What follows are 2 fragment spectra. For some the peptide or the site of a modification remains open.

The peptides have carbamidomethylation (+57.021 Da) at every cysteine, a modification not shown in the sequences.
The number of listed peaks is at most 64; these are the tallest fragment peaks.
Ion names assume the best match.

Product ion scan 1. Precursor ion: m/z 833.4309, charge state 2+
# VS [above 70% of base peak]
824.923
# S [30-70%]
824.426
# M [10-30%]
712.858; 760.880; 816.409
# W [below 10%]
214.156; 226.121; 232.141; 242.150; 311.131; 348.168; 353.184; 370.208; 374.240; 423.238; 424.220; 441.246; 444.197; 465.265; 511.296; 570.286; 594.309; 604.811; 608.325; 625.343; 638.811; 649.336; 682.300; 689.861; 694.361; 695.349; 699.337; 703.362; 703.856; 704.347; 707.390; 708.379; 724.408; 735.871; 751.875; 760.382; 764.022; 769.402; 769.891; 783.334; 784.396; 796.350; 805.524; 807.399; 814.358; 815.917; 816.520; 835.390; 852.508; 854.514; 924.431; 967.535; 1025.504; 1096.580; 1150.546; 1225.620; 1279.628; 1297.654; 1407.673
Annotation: 374.240 y3 +INK, 511.296 y4 +H, 625.343 y5 +N, 724.408 y6 +V, 852.508 y7 +K, 967.535 y8 +D, 1096.580 y9 +E, 1225.620 y10 +E, 712.858 y12^2+ +QA, 769.402 y13^2+ +L, 242.150 b2 +QL, 370.208 b3 +Q, 441.246 b4 +A, 570.286 b5 +E, 699.337 b6 +E, 814.358 b7 +D, 703.362 b12^2+, 760.382 b13^2+ +N, 608.325 y5-NH3, 707.390 y6-NH3, 1279.628 y11-NH3, 1407.673 y12-NH3, 703.856 y12-H2O^2+, 704.347 y12-NH3^2+, 760.880 y13-NH3^2+, 353.184 b3-NH3, 423.238 b4-H2O, 424.220 b4-NH3, 682.300 b6-NH3, 796.350 b7-H2O, 924.431 b8-H2O, 694.361 b12-H2O^2+, 751.875 b13-NH3^2+, 214.156 a2, 824.426 precursor-H2O^2+, 824.923 precursor-NH3^2+
Possible identities:
* QLQAEEDKVNHINK - 0.50
* QLQAEEDKVNHLNK - 0.50
The sequence fits with Ile and with Leu.

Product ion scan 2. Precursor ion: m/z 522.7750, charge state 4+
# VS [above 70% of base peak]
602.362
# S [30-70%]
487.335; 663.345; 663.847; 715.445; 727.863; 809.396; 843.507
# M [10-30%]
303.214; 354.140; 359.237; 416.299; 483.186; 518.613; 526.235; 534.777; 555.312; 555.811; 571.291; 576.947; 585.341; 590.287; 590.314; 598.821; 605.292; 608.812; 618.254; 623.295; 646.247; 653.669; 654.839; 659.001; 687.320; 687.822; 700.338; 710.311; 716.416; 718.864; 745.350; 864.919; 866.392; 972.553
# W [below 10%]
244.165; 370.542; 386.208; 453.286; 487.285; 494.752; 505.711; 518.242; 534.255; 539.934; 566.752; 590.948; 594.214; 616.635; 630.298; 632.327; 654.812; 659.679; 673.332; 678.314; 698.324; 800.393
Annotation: 303.214 y2 +RK, 416.299 y3 +L, 487.335 y4 +A, 602.362 y5 +D, 715.445 y6 +I, 843.507 y7 +Q, 972.553 y8 +E, 555.312 y9^2+ +H, 370.542 y9^3+, 598.821 y10^2+ +S, 663.345 y11^2+ +E, 727.863 y12^2+ +E, 809.396 y13^2+ +Y, 539.934 y13^3+, 659.001 y16^3+ +KTQ, 623.295 b10^2+, 687.320 b11^2+ +Q, 585.341 y5-NH3, 590.314 y10-NH3^2+, 654.839 y11-NH3^2+, 718.864 y12-H2O^2+, 800.393 y13-H2O^2+, 864.919 y14-NH3^2+, 453.286 b4-H2O, 678.314 b11-H2O^2+, 354.140 internal ESH, 483.186 internal EESH, 555.811 y9^2+ M+1, 663.847 y11^2+ M+1, 687.822 b11^2+ M+1
Possible identities:
* LKTQYEESHEQIDALRK - 0.75

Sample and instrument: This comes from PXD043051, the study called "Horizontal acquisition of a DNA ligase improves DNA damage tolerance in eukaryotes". Species: Adineta vaga. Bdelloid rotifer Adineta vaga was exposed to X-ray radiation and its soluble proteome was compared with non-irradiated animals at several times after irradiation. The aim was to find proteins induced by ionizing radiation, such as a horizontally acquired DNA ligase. Conditions of this sample: material: whole animal soluble protein extract. Protease for the digest: trypsin. MS instrument: timsTOF Pro.